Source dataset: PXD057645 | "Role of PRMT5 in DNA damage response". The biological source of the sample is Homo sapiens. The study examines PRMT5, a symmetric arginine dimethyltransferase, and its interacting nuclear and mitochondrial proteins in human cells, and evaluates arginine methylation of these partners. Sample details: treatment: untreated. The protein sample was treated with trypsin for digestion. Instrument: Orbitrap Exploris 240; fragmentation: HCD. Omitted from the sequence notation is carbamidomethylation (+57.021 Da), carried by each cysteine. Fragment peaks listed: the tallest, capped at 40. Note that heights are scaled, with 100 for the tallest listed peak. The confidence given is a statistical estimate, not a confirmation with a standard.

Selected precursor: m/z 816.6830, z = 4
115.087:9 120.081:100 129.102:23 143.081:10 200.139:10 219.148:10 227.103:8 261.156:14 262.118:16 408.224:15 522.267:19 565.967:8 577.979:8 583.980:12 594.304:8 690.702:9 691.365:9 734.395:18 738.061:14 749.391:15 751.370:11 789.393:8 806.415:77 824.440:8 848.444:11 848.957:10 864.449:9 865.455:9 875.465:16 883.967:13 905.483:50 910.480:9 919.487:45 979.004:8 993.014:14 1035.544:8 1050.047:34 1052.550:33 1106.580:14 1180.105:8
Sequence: AAPEAKKQKVEGTEPTTAFNLFVGNLNFNK, 90%
Mods: none; Chemical formula: C147H231N39O45; Precursor mass error: +1.3 ppm; Share of listed intensity explained: 82%; Neutral mass: 3262.703 Da; Residues the ladder does not order: P3-E14, P15-T17, N25-L26, N29-K30
Peaks accounted for: 115.087 is a_2; 120.081 is imm. F; 129.102 is y_1-H2O; 143.081 is b_2; 200.139 is internal-AK; 227.103 is internal-PE; 261.156 is y_2; 262.118 is internal-FN; 408.224 is y_3; 522.267 is y_4; 734.395 is b_14²⁺; 738.061 is b_21³⁺; 749.391 is y_6; 789.393 is y_7-NH3; 806.415 is y_7; 824.440 is b_16-H2O²⁺; 875.465 is b_17-NH3²⁺; 883.967 is b_17²⁺; 905.483 is y_8; 910.480 is b_18-H2O²⁺; 919.487 is b_18²⁺; 993.014 is b_19²⁺; 1050.047 is b_20²⁺; 1052.550 is y_9; 1106.580 is b_21²⁺; 1180.105 is b_22²⁺